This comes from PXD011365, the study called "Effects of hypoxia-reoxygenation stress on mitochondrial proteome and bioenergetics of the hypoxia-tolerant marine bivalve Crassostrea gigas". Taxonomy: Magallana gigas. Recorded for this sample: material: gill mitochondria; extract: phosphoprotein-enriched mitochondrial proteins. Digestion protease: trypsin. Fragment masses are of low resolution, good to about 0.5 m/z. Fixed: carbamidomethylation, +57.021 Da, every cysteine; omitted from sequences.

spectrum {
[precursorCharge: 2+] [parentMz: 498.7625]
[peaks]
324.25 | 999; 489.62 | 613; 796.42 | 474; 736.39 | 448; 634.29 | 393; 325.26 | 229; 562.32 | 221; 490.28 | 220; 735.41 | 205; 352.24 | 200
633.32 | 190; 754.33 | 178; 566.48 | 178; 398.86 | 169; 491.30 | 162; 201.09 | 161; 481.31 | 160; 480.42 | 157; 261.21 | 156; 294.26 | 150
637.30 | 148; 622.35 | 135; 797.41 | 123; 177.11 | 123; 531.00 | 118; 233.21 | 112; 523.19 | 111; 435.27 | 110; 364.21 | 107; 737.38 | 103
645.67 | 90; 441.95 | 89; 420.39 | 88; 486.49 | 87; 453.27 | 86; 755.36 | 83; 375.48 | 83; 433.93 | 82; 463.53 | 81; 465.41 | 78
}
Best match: IFVTATGCK - 98%
Mods: only the fixed ones; Theoretical neutral mass: 995.5110 Da; Precursor error: -0.6 ppm; Matched intensity: 25%; Measured neutral mass: 995.510 Da; Order taken from the database: I1-F2, T4-A5, G7-K9
Peaks accounted for:
ion	m/z
y3	364.21
y4	465.41
y6	637.30
y7	736.39
b2	261.21
b6	633.32
a2 or y4++	233.21
precursor-H2O++	489.62
y7 13C	737.38